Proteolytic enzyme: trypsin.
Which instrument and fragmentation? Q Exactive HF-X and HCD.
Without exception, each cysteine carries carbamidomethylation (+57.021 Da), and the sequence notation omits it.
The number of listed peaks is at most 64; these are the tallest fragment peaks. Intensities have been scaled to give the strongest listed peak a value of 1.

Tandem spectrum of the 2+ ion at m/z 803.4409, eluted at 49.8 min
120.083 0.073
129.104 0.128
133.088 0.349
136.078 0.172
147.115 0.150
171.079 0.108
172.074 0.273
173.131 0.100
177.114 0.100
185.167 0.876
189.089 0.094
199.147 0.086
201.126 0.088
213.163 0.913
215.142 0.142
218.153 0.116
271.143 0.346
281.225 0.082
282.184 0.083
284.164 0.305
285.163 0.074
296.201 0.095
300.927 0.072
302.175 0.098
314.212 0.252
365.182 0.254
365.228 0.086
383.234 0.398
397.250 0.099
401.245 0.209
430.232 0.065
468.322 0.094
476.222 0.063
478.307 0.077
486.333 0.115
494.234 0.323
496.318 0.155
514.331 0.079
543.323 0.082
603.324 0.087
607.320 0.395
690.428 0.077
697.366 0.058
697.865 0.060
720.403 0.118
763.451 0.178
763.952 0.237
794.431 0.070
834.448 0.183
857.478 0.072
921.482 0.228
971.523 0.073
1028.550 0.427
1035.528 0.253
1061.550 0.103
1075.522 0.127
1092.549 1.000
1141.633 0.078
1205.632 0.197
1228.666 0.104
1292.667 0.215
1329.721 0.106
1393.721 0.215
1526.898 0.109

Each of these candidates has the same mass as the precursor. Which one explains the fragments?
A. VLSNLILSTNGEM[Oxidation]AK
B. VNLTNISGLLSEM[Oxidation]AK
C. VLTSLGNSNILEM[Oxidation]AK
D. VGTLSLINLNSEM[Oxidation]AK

C fits best. Totals of matched b and y ions: 7 for A, 4 for B, 18 for C and 5 for D.

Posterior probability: 99%
Annotation:
ion	m/z
y1-H2O	129.10
y1	147.12
internal-TS-H2O	171.08
internal-GN	172.07
a2	185.17
internal-TS	189.09
y2-NH3	201.13
b2	213.16
internal-LT	215.14
y2	218.15
internal-LTS-H2O	284.16
b3-H2O	296.20
internal-LTS	302.18
b3	314.21
b4-H2O	383.23
b4	401.25
y4-CH4SO	430.23
y4-H2O	476.22
a5	486.33
y4	494.23
b5-H2O	496.32
b5	514.33
y5-CH4SO	543.32
y11^2	603.32
y5	607.32
y13^2	697.37
y13^2 13C	697.87
y6	720.40
precursor-H2O^2	794.43
y7	834.45
y8-CH4SO	857.48
y8	921.48
y9-CH4SO	971.52
y10-CH4SO	1028.55
y9	1035.53
y10-NH3	1075.52
y10	1092.55
y11-CH4SO	1141.63
y11	1205.63
y12-CH4SO	1228.67
y12	1292.67
y13-CH4SO	1329.72
y13	1393.72